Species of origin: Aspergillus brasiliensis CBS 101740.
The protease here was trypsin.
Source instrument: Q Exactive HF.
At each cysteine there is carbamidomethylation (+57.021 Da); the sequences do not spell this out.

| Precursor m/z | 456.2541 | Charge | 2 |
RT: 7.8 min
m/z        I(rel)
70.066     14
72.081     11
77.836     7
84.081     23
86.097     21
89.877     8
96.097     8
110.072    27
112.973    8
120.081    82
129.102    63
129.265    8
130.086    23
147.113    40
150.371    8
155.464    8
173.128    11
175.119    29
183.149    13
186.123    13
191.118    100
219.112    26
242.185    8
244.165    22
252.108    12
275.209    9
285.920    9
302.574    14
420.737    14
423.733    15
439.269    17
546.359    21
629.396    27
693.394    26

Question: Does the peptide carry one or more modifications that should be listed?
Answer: Yes, this peptide carries oxidation on M3.

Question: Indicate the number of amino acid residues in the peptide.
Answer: Its length is 8 residues.

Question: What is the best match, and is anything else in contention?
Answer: {"AFM[Oxidation]GTLKK": "99%"}

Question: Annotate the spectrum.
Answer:
mz,ion
84.081,immonium K-NH3
86.097,immonium L/I
120.081,immonium F
129.102,y1-H2O
130.086,y1-NH3
147.113,y1
191.118,a2
219.112,b2
242.185,int LK
275.209,y2
420.737,y7++
546.359,y5
629.396,y6-CH4SO
693.394,y6

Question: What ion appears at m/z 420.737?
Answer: At m/z 420.737: y7++, corresponding to the last 7 residues (FMGTLKK), charge 2+.

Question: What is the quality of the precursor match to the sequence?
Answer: The error is -1.1 ppm relative to the theoretical m/z of 456.2546.

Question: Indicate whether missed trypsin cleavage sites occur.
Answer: 1, after K7.